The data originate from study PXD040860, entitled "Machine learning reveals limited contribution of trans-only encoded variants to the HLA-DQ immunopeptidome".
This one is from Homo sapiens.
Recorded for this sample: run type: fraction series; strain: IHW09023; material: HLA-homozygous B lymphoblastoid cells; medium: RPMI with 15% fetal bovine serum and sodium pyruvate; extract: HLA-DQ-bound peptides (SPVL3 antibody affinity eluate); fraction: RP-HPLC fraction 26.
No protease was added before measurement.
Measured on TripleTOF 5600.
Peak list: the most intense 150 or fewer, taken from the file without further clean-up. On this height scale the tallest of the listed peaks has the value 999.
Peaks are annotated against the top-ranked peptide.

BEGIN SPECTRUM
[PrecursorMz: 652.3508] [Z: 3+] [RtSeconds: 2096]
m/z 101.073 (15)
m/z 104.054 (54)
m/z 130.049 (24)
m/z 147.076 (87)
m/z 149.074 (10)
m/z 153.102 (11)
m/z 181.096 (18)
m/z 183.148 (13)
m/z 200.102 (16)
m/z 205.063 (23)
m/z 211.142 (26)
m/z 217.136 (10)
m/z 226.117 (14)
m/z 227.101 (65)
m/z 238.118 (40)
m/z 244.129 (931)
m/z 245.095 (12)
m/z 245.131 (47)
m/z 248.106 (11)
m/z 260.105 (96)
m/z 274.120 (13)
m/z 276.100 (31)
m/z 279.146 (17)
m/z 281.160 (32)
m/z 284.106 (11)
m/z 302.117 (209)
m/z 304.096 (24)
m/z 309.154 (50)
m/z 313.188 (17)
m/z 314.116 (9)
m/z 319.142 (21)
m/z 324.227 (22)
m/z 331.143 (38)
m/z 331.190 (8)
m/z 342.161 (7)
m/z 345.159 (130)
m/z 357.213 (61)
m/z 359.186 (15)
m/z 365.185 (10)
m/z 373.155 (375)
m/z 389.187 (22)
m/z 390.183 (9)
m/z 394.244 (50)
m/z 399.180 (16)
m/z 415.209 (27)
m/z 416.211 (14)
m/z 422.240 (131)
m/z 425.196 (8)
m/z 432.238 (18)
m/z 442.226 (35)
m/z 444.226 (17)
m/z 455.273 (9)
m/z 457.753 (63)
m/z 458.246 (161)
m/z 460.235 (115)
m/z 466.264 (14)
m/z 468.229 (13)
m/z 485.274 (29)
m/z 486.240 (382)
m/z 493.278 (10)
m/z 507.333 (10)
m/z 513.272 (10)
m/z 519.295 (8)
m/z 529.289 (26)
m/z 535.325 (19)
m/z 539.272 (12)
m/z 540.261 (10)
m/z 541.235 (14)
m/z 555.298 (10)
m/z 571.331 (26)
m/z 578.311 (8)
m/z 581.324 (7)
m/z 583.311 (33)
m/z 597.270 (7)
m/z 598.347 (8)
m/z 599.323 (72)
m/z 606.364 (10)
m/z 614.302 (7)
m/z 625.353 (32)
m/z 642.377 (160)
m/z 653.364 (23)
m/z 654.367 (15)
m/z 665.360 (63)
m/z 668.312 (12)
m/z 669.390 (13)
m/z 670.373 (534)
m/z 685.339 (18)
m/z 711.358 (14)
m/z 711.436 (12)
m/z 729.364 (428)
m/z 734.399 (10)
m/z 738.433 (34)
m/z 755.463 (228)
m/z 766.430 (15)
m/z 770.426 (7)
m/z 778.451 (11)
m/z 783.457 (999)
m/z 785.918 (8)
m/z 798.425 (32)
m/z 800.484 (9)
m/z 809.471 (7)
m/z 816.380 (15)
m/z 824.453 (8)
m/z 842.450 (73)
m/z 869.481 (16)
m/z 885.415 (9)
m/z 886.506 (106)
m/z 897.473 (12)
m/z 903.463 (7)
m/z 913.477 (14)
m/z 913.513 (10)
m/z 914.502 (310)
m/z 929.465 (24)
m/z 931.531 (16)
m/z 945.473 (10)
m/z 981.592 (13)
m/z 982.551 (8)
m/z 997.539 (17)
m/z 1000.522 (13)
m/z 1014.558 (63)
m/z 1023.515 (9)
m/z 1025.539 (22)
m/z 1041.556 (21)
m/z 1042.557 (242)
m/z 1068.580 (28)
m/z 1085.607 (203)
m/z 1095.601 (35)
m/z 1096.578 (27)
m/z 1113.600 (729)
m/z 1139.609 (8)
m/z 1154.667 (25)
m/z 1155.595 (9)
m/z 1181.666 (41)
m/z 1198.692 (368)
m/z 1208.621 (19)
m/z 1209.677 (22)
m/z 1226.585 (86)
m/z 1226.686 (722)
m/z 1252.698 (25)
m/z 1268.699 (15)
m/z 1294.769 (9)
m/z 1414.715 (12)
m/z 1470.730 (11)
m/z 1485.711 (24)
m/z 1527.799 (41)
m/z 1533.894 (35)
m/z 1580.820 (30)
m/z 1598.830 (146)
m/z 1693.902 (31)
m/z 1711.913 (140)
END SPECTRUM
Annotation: 101.073 imm(Q) | 104.054 imm(M) | 130.049 y(1)-17 | 147.076 y(1) | 183.148 internal PL-28 | 200.102 internal QA | 205.063 internal M[+15.9949]G | 211.142 internal PL | 217.136 internal LM-28 | 226.117 y(2)-18 | 227.101 y(2)-17 | 244.129 y(2) | 245.095 internal PM[+15.9949] | 245.131 internal LM | 260.105 internal MQ | 276.100 internal M[+15.9949]GA | 279.146 b(5)^2 | 302.117 internal PM[+15.9949]G | 313.188 internal QAL | 324.227 internal PLL | 331.143 internal MQA | 331.190 a(3) | 342.161 b(3)-17 | 357.213 y(3) | 359.186 b(3) | 373.155 internal PM[+15.9949]GA | 389.187 internal M[+15.9949]GAL | 415.209 internal LPM[+15.9949]G | 416.211 internal LPM[+15.9949]G+i | 432.238 a(4) | 442.226 b(4)-18 | 444.226 internal LMQA | 455.273 internal PLLM | 457.753 b(8)^2 | 460.235 b(4) | 485.274 y(5) | 486.240 internal PM[+15.9949]GAL | 513.272 b(9)-17^2 | 539.272 b(5)-18 | 540.261 b(5)-17 | 642.377 a(6) | 654.367 internal PLLMQA | 665.360 y(7)-64 | 670.373 b(6) | 729.364 y(7) | 755.463 a(7) | 766.430 b(7)-17 | 778.451 y(8)-64 | 783.457 b(7) | 842.450 y(8) | 886.506 a(8) | 897.473 b(8)-17 | 913.477 y(9) | 914.502 b(8) | 1014.558 a(9) | 1025.539 b(9)-17 | 1041.556 y(10) | 1042.557 b(9) | 1085.607 a(10) | 1095.601 b(10)-18 | 1096.578 b(10)-17 | 1113.600 b(10) | 1198.692 a(11) | 1209.677 b(11)-17 | 1226.686 b(11) | 1527.799 b(14) | 1580.820 b(15)-18 | 1598.830 b(15) | 1693.902 b(16)-18 | 1711.913 b(16)
Putative peptide: RMATPLLMQALPM[+15.9949]GALPQ
How sure: 99%
Next best: none in contention
Mods: oxidation on M13 | Calculated mass: 1954.0202 Da | Explained intensity: 83% | Cleavages seen: 14 of 17 | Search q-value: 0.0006 | Taxon: Homo sapiens